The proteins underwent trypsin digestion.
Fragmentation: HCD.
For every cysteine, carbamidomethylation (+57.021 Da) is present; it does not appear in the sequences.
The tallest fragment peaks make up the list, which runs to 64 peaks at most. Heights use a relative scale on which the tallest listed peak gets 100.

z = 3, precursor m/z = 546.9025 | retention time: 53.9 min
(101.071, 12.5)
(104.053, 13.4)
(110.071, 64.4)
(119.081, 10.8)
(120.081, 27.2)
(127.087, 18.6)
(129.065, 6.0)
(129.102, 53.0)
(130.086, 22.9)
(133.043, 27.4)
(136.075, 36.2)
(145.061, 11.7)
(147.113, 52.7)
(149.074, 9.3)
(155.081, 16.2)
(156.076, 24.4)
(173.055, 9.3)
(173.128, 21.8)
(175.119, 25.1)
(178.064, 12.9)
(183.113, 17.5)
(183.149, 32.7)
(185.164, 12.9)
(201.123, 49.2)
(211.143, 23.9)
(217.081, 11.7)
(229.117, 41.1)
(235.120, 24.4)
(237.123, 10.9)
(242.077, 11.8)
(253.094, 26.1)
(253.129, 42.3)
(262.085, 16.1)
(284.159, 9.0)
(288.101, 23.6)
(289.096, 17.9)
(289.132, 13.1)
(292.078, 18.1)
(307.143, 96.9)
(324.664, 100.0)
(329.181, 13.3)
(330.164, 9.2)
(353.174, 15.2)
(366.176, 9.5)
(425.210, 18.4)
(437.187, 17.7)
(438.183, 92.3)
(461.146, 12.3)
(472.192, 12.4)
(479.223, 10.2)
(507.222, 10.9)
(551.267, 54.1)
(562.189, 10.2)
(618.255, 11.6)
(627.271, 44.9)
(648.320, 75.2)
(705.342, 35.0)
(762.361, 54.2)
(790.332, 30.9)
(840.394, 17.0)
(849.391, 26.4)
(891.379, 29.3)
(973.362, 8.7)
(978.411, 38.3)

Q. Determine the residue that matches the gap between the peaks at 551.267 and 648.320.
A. Taking the difference yields 97.053, in agreement with proline (P), residue mass 97.053.

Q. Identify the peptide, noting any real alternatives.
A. IDTCQGDSGGPLMCK
How sure: very high, 99%

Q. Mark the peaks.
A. 101.071 imm(Q), 104.053 imm(M), 127.087 int. GP-CO, 129.102 y1-H2O, 130.086 y1-NH3, 133.043 imm(C(cam)), 145.061 int. SG, 147.113 y1, 155.081 int. GP, 173.055 int. GD, 183.149 int. PL-CO, 201.123 a2, 211.143 int. PL, 217.081 int. DT, 229.117 b2, 262.085 int. TC, 289.096 int. CQ, 289.132 y2-H2O, 292.078 int. MC, 307.143 y2, 324.664 y5 2+, 330.164 b3, 353.174 y6 2+, 438.183 y3, 461.146 int. CQGD, 551.267 y4, 618.255 b5, 648.320 y5, 705.342 y6, 762.361 y7, 849.391 y8, 973.362 b10-H2O

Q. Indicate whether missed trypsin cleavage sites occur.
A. The peptide contains none.

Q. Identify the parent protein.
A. Acrosin (ACR, P10323), residues 233 to 247.